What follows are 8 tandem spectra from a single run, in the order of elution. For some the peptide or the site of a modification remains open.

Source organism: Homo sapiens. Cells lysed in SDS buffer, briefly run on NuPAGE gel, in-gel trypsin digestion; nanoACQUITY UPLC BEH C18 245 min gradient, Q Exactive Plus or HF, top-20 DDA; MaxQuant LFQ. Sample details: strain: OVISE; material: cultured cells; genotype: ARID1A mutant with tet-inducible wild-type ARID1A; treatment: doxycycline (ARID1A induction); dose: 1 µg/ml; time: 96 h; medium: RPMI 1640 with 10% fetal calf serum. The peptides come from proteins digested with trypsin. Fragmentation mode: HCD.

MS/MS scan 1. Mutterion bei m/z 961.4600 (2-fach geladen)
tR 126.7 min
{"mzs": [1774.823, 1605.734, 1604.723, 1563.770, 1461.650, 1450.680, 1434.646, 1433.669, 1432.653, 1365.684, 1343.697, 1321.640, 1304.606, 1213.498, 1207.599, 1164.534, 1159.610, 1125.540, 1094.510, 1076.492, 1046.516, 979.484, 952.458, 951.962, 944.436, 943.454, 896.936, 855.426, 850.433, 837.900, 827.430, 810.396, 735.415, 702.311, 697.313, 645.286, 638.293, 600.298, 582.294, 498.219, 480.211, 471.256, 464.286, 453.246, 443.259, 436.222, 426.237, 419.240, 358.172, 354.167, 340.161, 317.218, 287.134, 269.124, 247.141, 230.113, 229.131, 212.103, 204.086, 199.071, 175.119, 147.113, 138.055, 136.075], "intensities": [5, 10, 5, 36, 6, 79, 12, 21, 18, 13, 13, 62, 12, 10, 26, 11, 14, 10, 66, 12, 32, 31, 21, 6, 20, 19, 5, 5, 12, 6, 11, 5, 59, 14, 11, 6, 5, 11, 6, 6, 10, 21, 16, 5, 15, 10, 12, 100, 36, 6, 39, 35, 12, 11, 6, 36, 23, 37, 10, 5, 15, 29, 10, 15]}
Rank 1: AGTQIENIDEDFRDGLK picked at isotope +1
Estimated confidence: 90%
Other candidates: none
Marked peaks: y1 at 147.113, b3-H2O at 212.103, b3 at 230.113, internal-GTQ-H2O at 269.124, internal-GTQ at 287.134, y3 at 317.218, b4-H2O at 340.161, b4 at 358.172, a5 at 443.259, b5-H2O at 453.246, b5 at 471.256, b6-H2O at 582.294, b6 at 600.298, b7-NH3 at 697.313, y6 at 735.415, b8-NH3 at 810.396, b8 at 827.430, y14-NH3²⁺ at 837.900, y15²⁺ at 896.936, p-H2O²⁺ at 951.962, p-NH3²⁺ at 952.458, y8 at 979.484, y9-H2O at 1076.492, y9 at 1094.510, y10 at 1207.599, y11-NH3 at 1304.606, y11 at 1321.640, y12 at 1450.680, y13 at 1563.770, b14 at 1604.723, b14+i at 1605.734, b16 at 1774.823

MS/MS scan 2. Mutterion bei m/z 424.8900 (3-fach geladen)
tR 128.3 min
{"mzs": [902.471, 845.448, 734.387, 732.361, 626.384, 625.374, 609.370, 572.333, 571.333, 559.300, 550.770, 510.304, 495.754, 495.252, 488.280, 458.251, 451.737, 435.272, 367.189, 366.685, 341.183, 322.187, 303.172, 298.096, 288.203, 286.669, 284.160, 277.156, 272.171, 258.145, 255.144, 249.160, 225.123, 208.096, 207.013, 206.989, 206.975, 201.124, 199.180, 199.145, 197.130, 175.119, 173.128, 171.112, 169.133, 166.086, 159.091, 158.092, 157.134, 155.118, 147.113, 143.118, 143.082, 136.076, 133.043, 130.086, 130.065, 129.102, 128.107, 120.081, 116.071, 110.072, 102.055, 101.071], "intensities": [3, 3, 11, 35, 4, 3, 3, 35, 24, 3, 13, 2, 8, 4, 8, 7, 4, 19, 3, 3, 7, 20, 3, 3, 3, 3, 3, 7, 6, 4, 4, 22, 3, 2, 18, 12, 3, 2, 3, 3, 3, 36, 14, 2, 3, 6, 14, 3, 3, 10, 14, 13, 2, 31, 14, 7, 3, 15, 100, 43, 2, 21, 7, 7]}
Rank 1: (ac)-LQSGIC(cam)HLFR
Estimated confidence: 99%
Other candidates: none
Marked peaks: imm Q at 101.071, imm H at 110.072, imm F at 120.081, a1 at 128.107, imm C(cam) at 133.043, internal-GI-CO at 143.118, y1-NH3 at 158.092, internal-GI at 171.112, y1 at 175.119, internal-SGI at 258.145, b2 at 284.160, y4²⁺ at 286.669, internal-C(cam)H at 298.096, y2 at 322.187, y5²⁺ at 366.685, y3 at 435.272, y7²⁺ at 451.737, y8²⁺ at 495.252, y9-NH3²⁺ at 550.770, y4 at 572.333, y5 at 732.361, y6 at 845.448, y7 at 902.471

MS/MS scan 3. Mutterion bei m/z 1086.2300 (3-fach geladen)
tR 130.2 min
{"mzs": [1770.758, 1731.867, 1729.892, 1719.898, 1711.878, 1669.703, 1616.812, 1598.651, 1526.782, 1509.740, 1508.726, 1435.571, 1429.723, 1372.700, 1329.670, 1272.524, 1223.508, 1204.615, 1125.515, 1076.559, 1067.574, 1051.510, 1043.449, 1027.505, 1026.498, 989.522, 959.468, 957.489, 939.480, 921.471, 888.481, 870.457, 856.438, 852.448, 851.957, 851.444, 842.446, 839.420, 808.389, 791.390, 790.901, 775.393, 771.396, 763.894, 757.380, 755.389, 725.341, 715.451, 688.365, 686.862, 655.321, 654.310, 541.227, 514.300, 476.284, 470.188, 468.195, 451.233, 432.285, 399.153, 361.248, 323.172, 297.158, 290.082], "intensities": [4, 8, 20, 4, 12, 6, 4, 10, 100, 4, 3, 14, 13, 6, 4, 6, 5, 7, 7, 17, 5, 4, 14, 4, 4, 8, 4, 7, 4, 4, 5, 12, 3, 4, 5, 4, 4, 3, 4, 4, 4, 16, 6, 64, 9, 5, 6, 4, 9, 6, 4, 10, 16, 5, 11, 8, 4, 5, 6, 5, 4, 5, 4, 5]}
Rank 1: VPTGATTEISKEDVTSIPGPAQSTISPDISTR picked at isotope +1
Estimated confidence: 90%
Other candidates: none
Marked peaks: internal-PAQ at 297.158, internal-PGPA at 323.172, internal-PGPAQ at 451.233, y4 at 476.284, y13²⁺ at 686.862, y6 at 688.365, y15-NH3²⁺ at 755.389, b8 at 757.380, y15²⁺ at 763.894, y7 at 775.393, b9-H2O at 852.448, b17-H2O²⁺ at 856.438, b9 at 870.457, y8 at 888.481, b10-H2O at 939.480, b10 at 957.489, y9 at 989.522, b11-H2O at 1067.574, y10 at 1076.559, y11 at 1204.615, b13 at 1329.670, y13 at 1372.700, y14 at 1429.723, y15-NH3 at 1509.740, y15 at 1526.782, b16 at 1616.812, b17-H2O at 1711.878, b17 at 1729.892

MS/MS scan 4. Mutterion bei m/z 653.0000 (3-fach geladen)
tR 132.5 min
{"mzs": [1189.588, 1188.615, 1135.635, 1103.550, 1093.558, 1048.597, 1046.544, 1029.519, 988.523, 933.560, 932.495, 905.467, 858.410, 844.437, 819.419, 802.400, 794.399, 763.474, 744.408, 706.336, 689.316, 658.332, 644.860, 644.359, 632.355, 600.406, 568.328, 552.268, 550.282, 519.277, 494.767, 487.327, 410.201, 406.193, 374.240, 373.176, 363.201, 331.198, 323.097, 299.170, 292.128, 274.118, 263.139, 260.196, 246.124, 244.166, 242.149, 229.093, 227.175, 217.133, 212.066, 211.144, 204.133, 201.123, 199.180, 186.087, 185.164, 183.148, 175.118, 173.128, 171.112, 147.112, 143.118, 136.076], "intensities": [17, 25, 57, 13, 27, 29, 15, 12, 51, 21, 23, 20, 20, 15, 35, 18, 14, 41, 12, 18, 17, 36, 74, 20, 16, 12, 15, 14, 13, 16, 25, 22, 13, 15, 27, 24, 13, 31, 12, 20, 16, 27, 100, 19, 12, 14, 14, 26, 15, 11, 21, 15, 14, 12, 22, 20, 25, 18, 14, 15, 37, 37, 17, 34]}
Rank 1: NNQGQ(deam)LIAEPFYHLPSK
Estimated confidence: 40%
Other candidates: NNQ(deam)GQLIAEPFYHLPSK, 25%; NNQGQLIAEPFYHLPSK picked at isotope +1, 25%
Marked peaks (top candidate): imm Y at 136.076, y1 at 147.112, b2-NH3 at 212.066, b2 at 229.093, y3 at 331.198, y8²⁺ at 494.767, y9-H2O²⁺ at 550.282, y6 at 744.408, y8 at 988.523, y10 at 1188.615

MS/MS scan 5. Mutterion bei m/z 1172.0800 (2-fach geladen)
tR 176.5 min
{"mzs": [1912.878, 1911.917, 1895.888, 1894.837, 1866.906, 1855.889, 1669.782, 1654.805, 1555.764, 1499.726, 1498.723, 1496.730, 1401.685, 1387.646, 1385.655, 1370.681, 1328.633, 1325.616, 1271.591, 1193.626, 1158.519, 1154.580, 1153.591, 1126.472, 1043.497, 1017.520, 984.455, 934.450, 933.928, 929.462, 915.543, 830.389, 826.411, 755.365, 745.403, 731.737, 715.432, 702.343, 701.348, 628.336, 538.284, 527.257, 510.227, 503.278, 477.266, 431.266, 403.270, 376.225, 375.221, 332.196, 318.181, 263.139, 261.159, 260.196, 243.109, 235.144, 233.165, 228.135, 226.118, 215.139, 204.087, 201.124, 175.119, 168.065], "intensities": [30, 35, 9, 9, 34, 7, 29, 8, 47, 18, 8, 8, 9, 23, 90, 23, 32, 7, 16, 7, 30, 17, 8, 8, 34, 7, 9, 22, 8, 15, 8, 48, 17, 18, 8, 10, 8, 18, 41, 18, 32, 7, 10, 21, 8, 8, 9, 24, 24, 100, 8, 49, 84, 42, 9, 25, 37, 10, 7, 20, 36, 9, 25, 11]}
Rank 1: IFAVGGQ(deam)NGLGGLDNVEYYDIK
Estimated confidence: 40%
Other candidates: IFAVGGQNGLGGLDNVEYYDIK picked at isotope +1, 30%; IFAVGGQN(deam)GLGGLDNVEYYDIK, 25%
Marked peaks (top candidate): internal-AVG at 228.135, a2 at 233.165, y2 at 260.196, b2 at 261.159, internal-FAV at 318.181, b3 at 332.196, y3 at 375.221, a4 at 403.270, b4 at 431.266, y4 at 538.284, y5 at 701.348, y15-H2O²⁺ at 826.411, y6 at 830.389, y7 at 929.462, y8 at 1043.497, y9 at 1158.519, y10 at 1271.591, y11 at 1328.633, y12 at 1385.655, b16-NH3 at 1496.730, y13 at 1498.723, y14 at 1555.764, y15 at 1669.782, y17 at 1855.889, y18-NH3 at 1895.888, y18 at 1912.878

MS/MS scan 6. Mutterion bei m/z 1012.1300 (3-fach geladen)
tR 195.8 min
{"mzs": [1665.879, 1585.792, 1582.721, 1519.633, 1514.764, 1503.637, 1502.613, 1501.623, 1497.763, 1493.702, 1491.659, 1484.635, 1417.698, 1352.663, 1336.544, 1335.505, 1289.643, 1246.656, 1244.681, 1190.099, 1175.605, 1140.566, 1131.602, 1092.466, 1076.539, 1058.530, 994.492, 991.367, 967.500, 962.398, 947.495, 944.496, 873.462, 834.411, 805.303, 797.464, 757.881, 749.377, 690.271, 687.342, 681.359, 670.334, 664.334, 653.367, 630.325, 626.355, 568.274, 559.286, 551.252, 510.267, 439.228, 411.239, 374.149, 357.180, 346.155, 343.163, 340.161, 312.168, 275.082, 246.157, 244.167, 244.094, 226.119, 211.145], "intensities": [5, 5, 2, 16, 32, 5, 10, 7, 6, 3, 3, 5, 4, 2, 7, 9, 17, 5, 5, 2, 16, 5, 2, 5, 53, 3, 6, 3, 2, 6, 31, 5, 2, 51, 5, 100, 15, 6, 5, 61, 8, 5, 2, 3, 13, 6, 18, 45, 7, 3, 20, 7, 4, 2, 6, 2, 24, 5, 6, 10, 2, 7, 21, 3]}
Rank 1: GC(cam)GVGQMDWTQDLAPQNVELFGAPSEAR picked at isotope +1
Estimated confidence: 90%
Other candidates: none
Marked peaks: internal-PQ at 226.119, internal-QD at 244.094, y2 at 246.157, b3 at 275.082, internal-PQN at 340.161, internal-NVE at 343.163, a4 at 346.155, internal-QDL at 357.180, b4 at 374.149, internal-PQNV at 439.228, y5 at 559.286, internal-PQNVE at 568.274, y6 at 630.325, internal-PQNVEL at 681.359, y7 at 687.342, b7 at 690.271, y14-NH3²⁺ at 749.377, y14²⁺ at 757.881, b8 at 805.303, y8 at 834.411, y9 at 947.495, b9 at 991.367, y10-H2O at 1058.530, y10 at 1076.539, y11 at 1175.605, y12 at 1289.643, b12 at 1335.505, y13 at 1417.698, b14-H2O at 1501.623, b14-NH3 at 1502.613, y14 at 1514.764, b14 at 1519.633, y15 at 1585.792

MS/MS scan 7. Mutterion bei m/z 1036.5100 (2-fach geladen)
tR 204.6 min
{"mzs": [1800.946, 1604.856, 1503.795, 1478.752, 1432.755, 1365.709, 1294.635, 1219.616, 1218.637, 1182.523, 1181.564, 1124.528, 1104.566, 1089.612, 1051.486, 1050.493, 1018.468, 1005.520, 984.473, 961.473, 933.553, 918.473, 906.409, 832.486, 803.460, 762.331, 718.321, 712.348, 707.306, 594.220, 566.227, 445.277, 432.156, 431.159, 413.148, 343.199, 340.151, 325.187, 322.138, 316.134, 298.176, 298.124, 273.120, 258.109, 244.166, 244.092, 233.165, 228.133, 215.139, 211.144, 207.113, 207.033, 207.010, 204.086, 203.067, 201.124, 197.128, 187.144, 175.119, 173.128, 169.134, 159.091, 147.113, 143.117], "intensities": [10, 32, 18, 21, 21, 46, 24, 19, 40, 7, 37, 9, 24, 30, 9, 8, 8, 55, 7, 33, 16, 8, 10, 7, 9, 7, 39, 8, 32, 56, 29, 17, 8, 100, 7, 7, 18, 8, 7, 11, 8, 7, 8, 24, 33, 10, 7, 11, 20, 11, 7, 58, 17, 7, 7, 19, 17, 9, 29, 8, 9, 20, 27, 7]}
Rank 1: (ac)-IC(cam)DYLFNVSDSSALNLAK
Estimated confidence: 99%
Other candidates: none
Marked peaks: y1 at 147.113, y2-NH3 at 201.124, b2-H2O at 298.124, b2 at 316.134, b3-H2O at 413.148, b3 at 431.159, y4 at 445.277, a4 at 566.227, b4 at 594.220, b5 at 707.306, y8 at 803.460, y10 at 1005.520, y12 at 1218.637, y13 at 1365.709

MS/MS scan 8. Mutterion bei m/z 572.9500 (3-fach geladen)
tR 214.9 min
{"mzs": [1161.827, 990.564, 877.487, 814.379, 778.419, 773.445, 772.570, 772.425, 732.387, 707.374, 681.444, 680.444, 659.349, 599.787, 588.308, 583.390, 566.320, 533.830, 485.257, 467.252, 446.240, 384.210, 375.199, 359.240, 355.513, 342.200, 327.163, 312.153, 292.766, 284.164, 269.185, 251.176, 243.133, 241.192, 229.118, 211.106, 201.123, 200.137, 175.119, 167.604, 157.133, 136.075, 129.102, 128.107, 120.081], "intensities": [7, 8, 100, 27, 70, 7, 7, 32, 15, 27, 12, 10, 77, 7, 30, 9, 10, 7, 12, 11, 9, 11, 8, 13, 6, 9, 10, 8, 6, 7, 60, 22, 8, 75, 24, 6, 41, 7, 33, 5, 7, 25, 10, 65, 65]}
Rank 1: (ac)-LLDTVDDMLANDIAR
Estimated confidence: 99%
Other candidates: none
Marked peaks: a1 at 128.107, y1 at 175.119, internal-TV at 201.123, internal-LD at 229.118, a2 at 241.192, b2-H2O at 251.176, b2 at 269.185, y3 at 359.240, b3 at 384.210, b4-H2O at 467.252, b4 at 485.257, b5-H2O at 566.320, y5 at 588.308, y6 at 659.349, y7 at 772.425, b7 at 814.379